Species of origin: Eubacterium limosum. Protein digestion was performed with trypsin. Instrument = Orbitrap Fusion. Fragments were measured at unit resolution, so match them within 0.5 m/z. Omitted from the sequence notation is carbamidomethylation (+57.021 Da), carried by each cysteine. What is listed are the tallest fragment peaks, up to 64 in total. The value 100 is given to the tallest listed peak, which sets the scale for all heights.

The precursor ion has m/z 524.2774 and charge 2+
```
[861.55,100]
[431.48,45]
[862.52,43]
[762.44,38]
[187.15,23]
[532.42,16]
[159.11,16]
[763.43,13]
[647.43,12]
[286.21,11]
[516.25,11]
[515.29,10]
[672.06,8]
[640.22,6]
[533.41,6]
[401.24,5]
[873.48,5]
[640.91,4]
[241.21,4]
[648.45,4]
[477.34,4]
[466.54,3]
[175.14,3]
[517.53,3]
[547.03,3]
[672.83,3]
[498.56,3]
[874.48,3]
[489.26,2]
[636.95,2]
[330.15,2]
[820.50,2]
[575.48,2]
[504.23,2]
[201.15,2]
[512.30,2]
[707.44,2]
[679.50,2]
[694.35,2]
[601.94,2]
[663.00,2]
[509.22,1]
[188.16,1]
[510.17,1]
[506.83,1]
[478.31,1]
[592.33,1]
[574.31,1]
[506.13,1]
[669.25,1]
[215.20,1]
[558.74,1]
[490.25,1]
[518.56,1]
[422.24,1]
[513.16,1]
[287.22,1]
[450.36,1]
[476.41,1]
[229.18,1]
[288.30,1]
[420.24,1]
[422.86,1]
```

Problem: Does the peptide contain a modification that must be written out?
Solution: Nope.

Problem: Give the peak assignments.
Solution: a2 159.11, y1 175.14, b2 187.15, b3 286.21, b4 401.24, y7^2 431.48, b5 516.25, y4 532.42, y4 iso1 533.41, y5 647.43, y5 iso1 648.45, y6 762.44, y6 iso1 763.43, y7 861.55, y7 iso1 862.52, b8 873.48, b8 iso1 874.48

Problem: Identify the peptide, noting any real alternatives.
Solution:
1. SVVDDPFIR, near certain

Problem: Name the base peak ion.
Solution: m/z 861.55, ion y7, the last 7 residues (VDDPFIR), charge 1+.

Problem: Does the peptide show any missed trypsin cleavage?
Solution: None were missed.

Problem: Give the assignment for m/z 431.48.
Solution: The ion at m/z 431.48 is y7^2, corresponding to the last 7 residues (VDDPFIR), charge 2+.